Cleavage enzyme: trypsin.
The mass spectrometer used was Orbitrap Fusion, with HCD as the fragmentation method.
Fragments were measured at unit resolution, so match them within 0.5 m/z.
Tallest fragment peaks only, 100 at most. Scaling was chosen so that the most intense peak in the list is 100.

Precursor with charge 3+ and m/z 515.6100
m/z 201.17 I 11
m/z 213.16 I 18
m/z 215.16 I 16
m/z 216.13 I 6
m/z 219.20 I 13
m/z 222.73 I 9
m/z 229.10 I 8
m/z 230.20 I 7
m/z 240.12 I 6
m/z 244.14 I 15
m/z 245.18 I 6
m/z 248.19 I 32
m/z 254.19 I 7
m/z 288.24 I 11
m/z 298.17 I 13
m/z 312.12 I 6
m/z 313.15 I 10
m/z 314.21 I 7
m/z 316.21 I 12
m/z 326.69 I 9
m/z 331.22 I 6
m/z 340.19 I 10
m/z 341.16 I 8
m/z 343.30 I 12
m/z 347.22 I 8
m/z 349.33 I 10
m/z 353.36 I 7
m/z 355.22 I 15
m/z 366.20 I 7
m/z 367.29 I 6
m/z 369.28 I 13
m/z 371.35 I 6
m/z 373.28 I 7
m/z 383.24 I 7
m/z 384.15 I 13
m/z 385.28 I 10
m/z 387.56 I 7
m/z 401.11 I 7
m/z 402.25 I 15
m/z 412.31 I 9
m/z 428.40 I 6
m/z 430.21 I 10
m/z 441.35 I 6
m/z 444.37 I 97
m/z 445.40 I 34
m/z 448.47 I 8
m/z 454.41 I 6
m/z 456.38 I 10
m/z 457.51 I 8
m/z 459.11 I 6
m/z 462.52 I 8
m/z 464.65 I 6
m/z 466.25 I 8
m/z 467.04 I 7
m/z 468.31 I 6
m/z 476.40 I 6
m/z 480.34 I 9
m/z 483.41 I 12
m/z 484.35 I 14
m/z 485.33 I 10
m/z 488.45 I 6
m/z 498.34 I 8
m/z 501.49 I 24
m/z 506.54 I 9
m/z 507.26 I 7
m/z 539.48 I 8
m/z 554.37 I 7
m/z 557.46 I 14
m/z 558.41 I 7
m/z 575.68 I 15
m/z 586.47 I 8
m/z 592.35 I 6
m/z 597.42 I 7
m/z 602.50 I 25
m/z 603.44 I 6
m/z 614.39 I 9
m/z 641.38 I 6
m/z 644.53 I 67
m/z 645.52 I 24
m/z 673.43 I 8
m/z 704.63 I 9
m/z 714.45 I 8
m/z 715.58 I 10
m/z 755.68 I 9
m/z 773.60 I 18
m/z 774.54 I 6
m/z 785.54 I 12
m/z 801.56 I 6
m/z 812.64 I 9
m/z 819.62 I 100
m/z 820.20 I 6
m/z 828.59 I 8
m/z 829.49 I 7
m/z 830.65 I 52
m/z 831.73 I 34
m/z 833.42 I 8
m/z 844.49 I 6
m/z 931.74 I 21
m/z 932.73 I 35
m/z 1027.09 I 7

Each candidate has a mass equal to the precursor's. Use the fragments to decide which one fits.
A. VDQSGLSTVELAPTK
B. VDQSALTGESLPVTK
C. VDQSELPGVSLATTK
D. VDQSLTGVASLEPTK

B, sequence VDQSALTGESLPVTK.

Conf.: 0.99
Labelled peaks:
* 215.16 = b(2)+
* 248.19 = y(2)+
* 343.30 = b(3)+
* 347.22 = y(3)+
* 412.31 = b(4)-H2O+
* 430.21 = b(4)+
* 444.37 = y(4)+
* 445.40 = y(4)+ iso1
* 483.41 = b(5)-H2O+
* 484.35 = b(5)-NH3+
* 501.49 = b(5)+
* 539.48 = y(5)-H2O+
* 557.46 = y(5)+
* 597.42 = b(6)-NH3+
* 614.39 = b(6)+
* 644.53 = y(6)+
* 645.52 = y(6)+ iso1
* 715.58 = b(7)+
* 773.60 = y(7)+
* 774.54 = y(7)+ iso1
* 830.65 = y(8)+
* 831.73 = y(8)+ iso1
* 931.74 = y(9)+